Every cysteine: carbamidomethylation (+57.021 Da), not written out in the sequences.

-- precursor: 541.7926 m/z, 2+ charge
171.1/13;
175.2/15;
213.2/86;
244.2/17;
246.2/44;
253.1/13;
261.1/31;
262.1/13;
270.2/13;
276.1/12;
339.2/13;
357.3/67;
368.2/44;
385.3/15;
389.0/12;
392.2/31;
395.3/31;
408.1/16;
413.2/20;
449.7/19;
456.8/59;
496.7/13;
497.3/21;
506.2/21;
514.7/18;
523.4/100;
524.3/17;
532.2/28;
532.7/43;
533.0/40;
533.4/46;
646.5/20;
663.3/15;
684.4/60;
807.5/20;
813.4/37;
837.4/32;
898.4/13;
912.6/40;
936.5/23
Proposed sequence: AVVEHSAIEK
Confidence: confident
Mods: none
Monoisotopic mass: 1081.5768 Da
Matched intensity: 29%
Bond coverage: 5 of 9
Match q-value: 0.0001
From protein: Protein kinase domain-containing protein (AB1Y20_020725, A0AB34JY93)
Position in protein: 523-532
Species: Prymnesium parvum
Order not fixed by the main ion series: A1-V2, H5-I8
Peak identities:
171.1  b2
270.2  b3
276.1  y2
456.8  y8^2
497.3  y9-H2O^2
532.7  precursor-H2O^2
684.4  y6
807.5  b8
813.4  y7
912.6  y8
936.5  b9

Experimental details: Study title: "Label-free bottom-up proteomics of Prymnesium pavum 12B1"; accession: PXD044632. The sample derives from Prymnesium parvum. Digestion protease: trypsin. Spectra were acquired by CID fragmentation; the instrument was Orbitrap Fusion. Expect fragment mass errors of up to 0.5 m/z.